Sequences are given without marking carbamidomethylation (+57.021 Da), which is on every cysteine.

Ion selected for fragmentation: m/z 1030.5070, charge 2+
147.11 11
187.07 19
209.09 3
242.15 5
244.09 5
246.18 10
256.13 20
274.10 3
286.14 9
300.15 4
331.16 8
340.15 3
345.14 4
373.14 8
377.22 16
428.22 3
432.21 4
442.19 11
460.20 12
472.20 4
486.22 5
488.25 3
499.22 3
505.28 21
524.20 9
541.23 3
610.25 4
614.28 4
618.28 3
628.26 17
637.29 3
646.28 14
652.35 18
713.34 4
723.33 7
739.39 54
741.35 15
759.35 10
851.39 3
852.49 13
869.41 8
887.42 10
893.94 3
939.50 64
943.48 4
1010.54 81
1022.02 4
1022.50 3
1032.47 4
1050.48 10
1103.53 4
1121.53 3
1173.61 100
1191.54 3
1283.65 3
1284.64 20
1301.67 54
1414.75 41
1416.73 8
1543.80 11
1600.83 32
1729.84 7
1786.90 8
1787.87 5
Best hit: SSVGEGELQYASLSFQMVK (very strong, 99%)
Modifications: none | Molecular formula: C90H142N22O31S | Error: +3.0 ppm | Intensity explained: 88% | Cleavages seen: 16 of 18 | Measured neutral mass: 2058.999 Da
Explained peaks: y1 147.11 | y2 246.18 | y3 377.22 | y4 505.28 | y5 652.35 | y6 739.39 | y8 939.50 | y9 1010.54 | y10 1173.61 | y11 1301.67 | y12 1414.75 | y13 1543.80 | y14 1600.83 | y15 1729.84 | y16 1786.90 | y16++ 893.94 | y17++ 943.48 | b4 331.16 | b5 460.20 | b7 646.28 | b8 759.35 | b9 887.42 | b10 1050.48 | b11 1121.53 | y4-NH3 488.25 | y11-H2O 1283.65 | y11-NH3 1284.64 | b3-H2O 256.13 | b5-H2O 442.19 | b6-H2O 499.22 | b7-H2O 628.26 | b8-H2O 741.35 | b9-H2O 869.41 | b10-H2O 1032.47 | b12-NH3 1191.54 | a7 618.28 | int. GE 187.07 | int. LQ 242.15 | int. GEG 244.09 | int. VGE 286.14 | int. GEL 300.15 | int. GEGE 373.14 | int. GELQ 428.22

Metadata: The origin of the sample is Homo sapiens. Enzyme: trypsin. The fragmentation method was HCD.